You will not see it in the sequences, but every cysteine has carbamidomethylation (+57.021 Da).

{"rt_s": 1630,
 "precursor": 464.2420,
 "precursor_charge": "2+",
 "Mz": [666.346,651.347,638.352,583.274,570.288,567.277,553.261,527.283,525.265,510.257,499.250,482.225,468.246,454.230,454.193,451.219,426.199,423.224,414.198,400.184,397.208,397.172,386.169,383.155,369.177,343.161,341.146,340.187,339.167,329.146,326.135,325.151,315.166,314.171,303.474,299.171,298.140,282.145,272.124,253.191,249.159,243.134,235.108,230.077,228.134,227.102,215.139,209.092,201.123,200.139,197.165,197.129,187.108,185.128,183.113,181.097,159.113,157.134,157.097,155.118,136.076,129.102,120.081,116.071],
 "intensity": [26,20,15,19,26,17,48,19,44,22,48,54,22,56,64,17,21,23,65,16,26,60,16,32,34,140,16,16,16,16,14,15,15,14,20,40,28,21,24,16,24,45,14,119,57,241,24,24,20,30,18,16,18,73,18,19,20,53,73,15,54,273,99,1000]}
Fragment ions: y1 (116.071), a2 (129.102), y2-H2O (227.102), internal-DNL (343.161), internal-DN (230.077), b2 (157.097), internal-LA (185.128), internal-DNLA (414.198), internal-NL (228.134), b5-NH3 (482.225), internal-LA-CO (157.134), b6-NH3 (553.261), b5 (499.250), internal-LE (243.134), internal-NLA (299.171), internal-NL-CO (200.139), b6 (570.288), b7-NH3 (666.346), internal-LE-CO (215.139), b3 (272.124), b4 (386.169), y3-H2O (340.187), internal-VDN (329.146), y6-H2O (638.352), internal-ALE (314.171)
Possible identities:
- GVDNLALEP, probability 98%
Modified residues: none
Calculated mass: 926.4709 Da
Precursor mass error: -1.6 ppm
Intensity explained: 71%
Bonds covered: 6 of 8
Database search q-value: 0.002
Protein: Small integral membrane protein 22 (SMIM22, K7EJ46)
Protein positions: 75-83
Taxon: Homo sapiens

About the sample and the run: Species: Homo sapiens. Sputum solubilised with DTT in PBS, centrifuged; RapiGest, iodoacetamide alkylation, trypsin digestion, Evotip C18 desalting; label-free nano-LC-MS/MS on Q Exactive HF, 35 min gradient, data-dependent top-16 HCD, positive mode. The sample: material: sputum. Proteins were digested with trypsin. Mass spectrometer: Q Exactive HF.